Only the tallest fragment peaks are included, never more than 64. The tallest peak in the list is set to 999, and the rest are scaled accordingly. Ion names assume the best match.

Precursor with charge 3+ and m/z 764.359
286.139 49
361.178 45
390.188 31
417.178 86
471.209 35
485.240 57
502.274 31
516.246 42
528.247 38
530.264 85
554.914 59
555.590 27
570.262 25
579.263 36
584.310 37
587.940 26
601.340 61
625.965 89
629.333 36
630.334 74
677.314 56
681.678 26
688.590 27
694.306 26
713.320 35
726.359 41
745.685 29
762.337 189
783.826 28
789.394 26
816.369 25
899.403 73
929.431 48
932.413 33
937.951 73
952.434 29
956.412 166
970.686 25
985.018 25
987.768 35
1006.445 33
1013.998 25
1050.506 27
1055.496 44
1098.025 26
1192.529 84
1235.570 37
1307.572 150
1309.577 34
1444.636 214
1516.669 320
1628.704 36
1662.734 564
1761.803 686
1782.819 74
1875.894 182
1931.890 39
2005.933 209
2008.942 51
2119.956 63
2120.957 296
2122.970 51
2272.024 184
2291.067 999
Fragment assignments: 286.139 b3, 361.178 y3, 417.178 b4, 528.247 y10²⁺, 530.264 b5, 601.340 a6, 629.333 b6, 762.337 y7, 899.403 y8, 929.431 y17-NH3²⁺, 937.951 y17²⁺, 956.412 y9, 1055.496 y10, 1192.529 y11, 1307.572 y12, 1444.636 y13, 1662.734 y15, 1761.803 y16, 2005.933 y18, 2120.957 y19, 2291.067 p
What it could be:
  GLDMLVFAHDHVGHGQSEGER (99%)
Modified residues: none; Monoisotopic mass: 2290.0549 Da; Explained intensity: 65%; Bonds covered: 13 of 20; Protein: Monoglyceride lipase (Mgll, O35678); Position in protein: 67-87; Species: Mus musculus; Stretches of unproven order: G1-L2, F7-A8, G15-E18, G19-R21

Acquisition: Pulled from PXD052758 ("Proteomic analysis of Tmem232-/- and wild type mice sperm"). Sample origin: Mus musculus. Experimental condition: material: sperm from caudal epididymis; time: 8 weeks old; multiplexed genotypes: Tmem232 knockout and wild type. Peptides were produced with trypsin as the protease. Acquisition was done on timsTOF Pro. Charge deconvolution was applied to those fragments whose charge was readable.